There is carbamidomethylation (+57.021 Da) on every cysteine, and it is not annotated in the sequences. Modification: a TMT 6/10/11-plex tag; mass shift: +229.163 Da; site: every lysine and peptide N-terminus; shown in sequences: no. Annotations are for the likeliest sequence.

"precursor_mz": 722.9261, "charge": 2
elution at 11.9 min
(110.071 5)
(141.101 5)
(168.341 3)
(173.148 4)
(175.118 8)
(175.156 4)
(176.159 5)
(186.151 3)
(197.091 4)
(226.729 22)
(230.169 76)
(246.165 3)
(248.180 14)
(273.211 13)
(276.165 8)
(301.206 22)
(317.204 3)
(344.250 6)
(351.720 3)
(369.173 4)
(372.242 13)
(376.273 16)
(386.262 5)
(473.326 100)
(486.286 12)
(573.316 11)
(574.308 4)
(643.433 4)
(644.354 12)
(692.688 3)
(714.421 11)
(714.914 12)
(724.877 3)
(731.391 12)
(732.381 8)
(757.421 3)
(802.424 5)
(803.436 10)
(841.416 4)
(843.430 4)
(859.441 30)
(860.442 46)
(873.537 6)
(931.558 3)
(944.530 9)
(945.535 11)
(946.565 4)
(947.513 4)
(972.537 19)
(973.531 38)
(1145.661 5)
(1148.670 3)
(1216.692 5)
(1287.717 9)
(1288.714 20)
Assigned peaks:
mz,ion
376.27,y1
473.33,y2
643.43,y4
301.21,b1
372.24,b2
486.29,b3
573.32,b4
644.35,b5
731.39,b6
802.42,b7
859.44,b8
972.54,b9
273.21,a1
344.25,a2
944.53,a9
714.42,p-NH3++
230.17,cleaved tag
714.91,p-NH3++ iso1
Rank 1: AANSASAGIPK (99%)
PTMs: only the fixed ones; Calculated mass: 1443.8451 Da; Explained intensity: 56%; Bond coverage: 10 of 10; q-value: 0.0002; Measured neutral mass: 1443.838 Da

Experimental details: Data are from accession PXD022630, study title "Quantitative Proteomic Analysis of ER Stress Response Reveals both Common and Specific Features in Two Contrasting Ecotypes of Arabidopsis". Source species: Arabidopsis thaliana. The sample: material: whole seedlings. Protein cleavage by trypsin. Instrument used: Q Exactive. Fragmentation used: HCD.